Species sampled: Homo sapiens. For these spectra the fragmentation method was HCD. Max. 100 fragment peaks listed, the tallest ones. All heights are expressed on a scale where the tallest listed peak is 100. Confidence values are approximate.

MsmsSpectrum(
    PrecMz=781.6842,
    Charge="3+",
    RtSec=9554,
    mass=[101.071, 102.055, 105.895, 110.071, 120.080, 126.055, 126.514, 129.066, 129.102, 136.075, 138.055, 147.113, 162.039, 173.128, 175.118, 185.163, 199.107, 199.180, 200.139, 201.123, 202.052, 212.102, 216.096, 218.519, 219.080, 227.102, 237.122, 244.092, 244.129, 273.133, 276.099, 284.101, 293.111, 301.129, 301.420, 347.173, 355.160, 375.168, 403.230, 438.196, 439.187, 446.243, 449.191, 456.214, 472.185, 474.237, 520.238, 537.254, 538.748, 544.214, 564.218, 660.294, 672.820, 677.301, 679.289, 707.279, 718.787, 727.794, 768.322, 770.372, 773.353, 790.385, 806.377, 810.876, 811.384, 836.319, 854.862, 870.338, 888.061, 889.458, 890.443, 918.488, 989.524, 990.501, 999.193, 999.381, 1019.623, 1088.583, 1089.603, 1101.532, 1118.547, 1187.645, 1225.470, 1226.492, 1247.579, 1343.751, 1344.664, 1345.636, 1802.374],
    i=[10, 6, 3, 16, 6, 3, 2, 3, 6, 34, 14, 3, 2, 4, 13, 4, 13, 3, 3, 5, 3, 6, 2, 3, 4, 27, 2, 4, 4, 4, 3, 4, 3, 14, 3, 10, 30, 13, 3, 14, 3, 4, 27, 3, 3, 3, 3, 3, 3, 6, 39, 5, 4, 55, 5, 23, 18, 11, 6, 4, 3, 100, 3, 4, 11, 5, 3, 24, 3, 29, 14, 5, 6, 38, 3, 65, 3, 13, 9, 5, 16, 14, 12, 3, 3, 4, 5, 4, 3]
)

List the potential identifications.
YHN[Deamidated]GAYYEPEQTVLIDNC[Carbamidomethyl]R (high, 99%)

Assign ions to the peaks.
- 101.07: Imm-Q
- 102.06: Imm-E
- 110.07: Imm-H
- 129.07: GA internal
- 136.08: Imm-Y
- 173.13: TV-CO internal
- 175.12: y1
- 199.11: EP-CO internal
- 201.12: TV internal
- 227.10: EP internal
- 244.09: N[Deamidated]GA internal
- 273.13: a2
- 293.11: YE internal
- 301.13: b2
- 355.16: PEQ internal
- 449.19: y3
- 544.21: b5
- 564.22: y4
- 677.30: y5
- 707.28: b6
- 718.79: b12-H2O++
- 727.79: b12++
- 768.32: b13-H2O++
- 773.35: y6-NH3
- 790.39: y6
- 870.34: b7
- 889.46: y7
- 990.50: y8
- 999.38: b8
- 1101.53: y9-NH3
- 1225.47: b10
- 1344.66: y11

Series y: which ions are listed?
y1, y3, y4, y5, y6, y7, y8 and y11.

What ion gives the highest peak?
m/z 790.385 = y6; the last 6 residues (LIDNCR), charge 1+.

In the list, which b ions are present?
b2, b5, b6, b7, b8, b10 and b12.

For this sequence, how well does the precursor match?
Compared with the calculated m/z (781.6831), the error amounts to +1.5 ppm.